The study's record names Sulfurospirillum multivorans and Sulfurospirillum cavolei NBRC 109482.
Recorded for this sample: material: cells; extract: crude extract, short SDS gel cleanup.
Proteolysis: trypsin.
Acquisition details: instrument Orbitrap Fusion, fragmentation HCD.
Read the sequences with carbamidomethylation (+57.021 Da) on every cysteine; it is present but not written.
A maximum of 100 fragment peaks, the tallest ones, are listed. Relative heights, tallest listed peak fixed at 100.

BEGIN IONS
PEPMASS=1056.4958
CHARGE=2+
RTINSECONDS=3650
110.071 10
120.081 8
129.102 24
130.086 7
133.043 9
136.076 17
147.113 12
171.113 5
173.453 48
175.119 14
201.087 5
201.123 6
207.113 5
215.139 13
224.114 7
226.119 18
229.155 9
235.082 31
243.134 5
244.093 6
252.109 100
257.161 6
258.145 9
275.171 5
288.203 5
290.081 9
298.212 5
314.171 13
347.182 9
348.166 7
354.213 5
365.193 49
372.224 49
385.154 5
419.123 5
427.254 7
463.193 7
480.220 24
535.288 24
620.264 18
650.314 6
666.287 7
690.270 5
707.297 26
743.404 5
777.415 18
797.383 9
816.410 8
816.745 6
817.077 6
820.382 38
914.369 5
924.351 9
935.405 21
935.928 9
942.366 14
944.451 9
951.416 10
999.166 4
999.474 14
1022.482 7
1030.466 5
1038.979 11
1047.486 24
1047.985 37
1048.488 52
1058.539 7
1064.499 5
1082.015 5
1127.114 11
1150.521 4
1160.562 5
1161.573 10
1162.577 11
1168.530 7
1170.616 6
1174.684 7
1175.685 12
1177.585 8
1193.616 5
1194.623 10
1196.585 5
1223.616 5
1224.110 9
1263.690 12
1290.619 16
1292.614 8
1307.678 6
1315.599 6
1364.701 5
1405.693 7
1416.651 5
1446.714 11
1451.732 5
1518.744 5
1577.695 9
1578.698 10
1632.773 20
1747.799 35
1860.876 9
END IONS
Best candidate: EICEESGHILFFDYPQK
Estimated probability: 0.99
Formula: C96H138N22O30S; Calculated monoisotopic mass: 2110.9670 Da; Precursor mass error: +4.8 ppm; Bonds covered: 12 of 16; Protein's organism: Sulfurospirillum multivorans; Neutral mass: 2110.977 Da
Interpreted peaks: y1 147.113, y2 275.171, y3 372.224, y4 535.288, y5 650.314, y6 797.383, y7 944.451, y9 1170.616, y10 1307.678, y11 1364.701, y12 1451.732, b2 243.134, b8 942.366, b10 1168.530, b11 1315.599, b13 1577.695, y1-H2O 129.102, y1-NH3 130.086, y2-H2O 257.161, y2-NH3 258.145, y3-H2O 354.213, b3-H2O 385.154, b8-H2O 924.351, b10-H2O 1150.521, a2 215.139, a8 914.369, precursor-H2O++ 1047.486, precursor-NH3++ 1047.985, internal CEE 419.123, immonium H 110.071, immonium F 120.081, immonium C(cam) 133.043, immonium Y 136.076, precursor-NH3++ 13C 1048.488, b13 13C 1578.698